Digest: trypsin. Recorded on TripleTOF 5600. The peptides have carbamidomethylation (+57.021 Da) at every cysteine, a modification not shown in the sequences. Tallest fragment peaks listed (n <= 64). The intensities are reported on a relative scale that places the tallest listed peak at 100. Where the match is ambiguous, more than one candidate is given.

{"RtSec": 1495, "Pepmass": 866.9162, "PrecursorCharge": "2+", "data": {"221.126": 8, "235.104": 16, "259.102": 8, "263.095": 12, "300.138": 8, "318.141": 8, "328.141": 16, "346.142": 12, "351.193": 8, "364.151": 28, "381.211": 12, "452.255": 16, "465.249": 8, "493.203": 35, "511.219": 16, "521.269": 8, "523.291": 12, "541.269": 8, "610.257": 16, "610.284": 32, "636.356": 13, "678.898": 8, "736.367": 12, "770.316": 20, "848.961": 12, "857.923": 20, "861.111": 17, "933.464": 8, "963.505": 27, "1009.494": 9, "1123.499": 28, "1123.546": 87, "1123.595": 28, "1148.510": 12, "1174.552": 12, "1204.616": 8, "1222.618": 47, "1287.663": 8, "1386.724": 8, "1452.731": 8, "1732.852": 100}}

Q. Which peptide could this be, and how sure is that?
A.
1. DFTFVCPTEIAAFSK (confidence 99%)

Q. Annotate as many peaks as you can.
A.
* 235.104 = a2
* 346.142 = b3-H2O
* 364.151 = b3
* 381.211 = y3
* 452.255 = y4
* 493.203 = b4-H2O
* 511.219 = b4
* 523.291 = y5
* 610.284 = b5
* 770.316 = b6
* 857.923 = precursor-H2O++
* 963.505 = y9
* 1123.546 = y10
* 1204.616 = y11-H2O
* 1222.618 = y11
* 1452.731 = y13-H2O

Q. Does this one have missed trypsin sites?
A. No missed cleavages.

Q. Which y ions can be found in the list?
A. y3, y4, y5, y9, y10 and y11.